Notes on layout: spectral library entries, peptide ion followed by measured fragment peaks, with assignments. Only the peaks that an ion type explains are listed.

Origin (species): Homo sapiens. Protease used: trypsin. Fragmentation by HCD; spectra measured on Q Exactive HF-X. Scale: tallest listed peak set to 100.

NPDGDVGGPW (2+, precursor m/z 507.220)
mz: 127.087, relInt: 5.65, annotation: int. GP-CO
mz: 155.081, relInt: 8.24, annotation: int. GP
mz: 159.092, relInt: 12.87, annotation: imm W
mz: 184.108, relInt: 4.01, annotation: a2+
mz: 195.077, relInt: 5.22, annotation: b2-NH3+
mz: 205.097, relInt: 14.64, annotation: y1+
mz: 212.103, relInt: 10.28, annotation: b2+
mz: 213.087, relInt: 4.36, annotation: int. PD
mz: 284.140, relInt: 3.81, annotation: y2-H2O+
mz: 302.150, relInt: 100.00, annotation: y2+
mz: 309.120, relInt: 6.11, annotation: b3-H2O+
mz: 310.102, relInt: 3.75, annotation: b3-NH3+
mz: 359.172, relInt: 10.42, annotation: y3+
mz: 367.125, relInt: 7.15, annotation: b4-NH3+
mz: 385.134, relInt: 27.17, annotation: int. PDGD
mz: 481.168, relInt: 10.52, annotation: b5-H2O+
mz: 482.153, relInt: 6.68, annotation: b5-NH3+
mz: 484.204, relInt: 7.87, annotation: int. PDGDV
mz: 499.181, relInt: 11.82, annotation: b5+
mz: 570.249, relInt: 3.64, annotation: a6+
mz: 580.236, relInt: 5.62, annotation: b6-H2O+
mz: 598.249, relInt: 13.18, annotation: b6+
mz: 638.238, relInt: 3.31, annotation: b7-NH3+
mz: 655.265, relInt: 4.57, annotation: b7+
mz: 694.276, relInt: 11.32, annotation: b8-H2O+
mz: 695.263, relInt: 16.20, annotation: b8-NH3+
mz: 712.290, relInt: 32.42, annotation: b8+
Conf.: confident, 99%

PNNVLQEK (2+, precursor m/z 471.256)
mz: 101.071, relInt: 13.06, annotation: imm Q
mz: 102.055, relInt: 13.38, annotation: imm E
mz: 129.102, relInt: 67.33, annotation: y1-H2O+
mz: 130.086, relInt: 24.15, annotation: y1-NH3+
mz: 147.113, relInt: 44.14, annotation: y1+
mz: 184.108, relInt: 23.39, annotation: a2+
mz: 212.103, relInt: 92.87, annotation: b2+
mz: 229.093, relInt: 19.93, annotation: int. NN
mz: 242.150, relInt: 19.96, annotation: int. LQ
mz: 258.145, relInt: 38.70, annotation: y2-H2O+
mz: 276.156, relInt: 33.62, annotation: y2+
mz: 309.117, relInt: 12.26, annotation: b3-NH3+
mz: 326.145, relInt: 52.25, annotation: b3+
mz: 328.160, relInt: 29.42, annotation: int. NNV
mz: 386.208, relInt: 20.68, annotation: y3-H2O+
mz: 387.184, relInt: 40.99, annotation: y3-NH3+
mz: 397.216, relInt: 18.18, annotation: a4+
mz: 404.212, relInt: 33.47, annotation: y3+
mz: 407.199, relInt: 9.83, annotation: b4-H2O+
mz: 408.183, relInt: 10.97, annotation: b4-NH3+
mz: 425.213, relInt: 39.58, annotation: b4+
mz: 462.742, relInt: 21.94, annotation: prec-NH3++
mz: 517.299, relInt: 84.67, annotation: y4+
mz: 538.299, relInt: 16.05, annotation: b5+
mz: 616.363, relInt: 27.83, annotation: y5+
mz: 730.410, relInt: 64.06, annotation: y6+
mz: 827.423, relInt: 16.26, annotation: y7-NH3+
mz: 844.454, relInt: 100.00, annotation: y7+
Conf.: confident, 99%

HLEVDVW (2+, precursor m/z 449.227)
mz: 110.072, relInt: 33.65, annotation: imm H
mz: 159.092, relInt: 51.18, annotation: imm W
mz: 187.088, relInt: 6.20, annotation: y1-H2O+
mz: 205.097, relInt: 78.16, annotation: y1+
mz: 223.155, relInt: 31.25, annotation: a2+
mz: 243.134, relInt: 8.84, annotation: int. LE
mz: 251.150, relInt: 65.78, annotation: b2+
mz: 362.181, relInt: 15.17, annotation: b3-H2O+
mz: 380.192, relInt: 21.63, annotation: b3+
mz: 479.260, relInt: 16.60, annotation: b4+
mz: 594.288, relInt: 100.00, annotation: b5+
mz: 665.359, relInt: 14.42, annotation: a6+
mz: 693.361, relInt: 15.44, annotation: b6+
Conf.: confident, 98%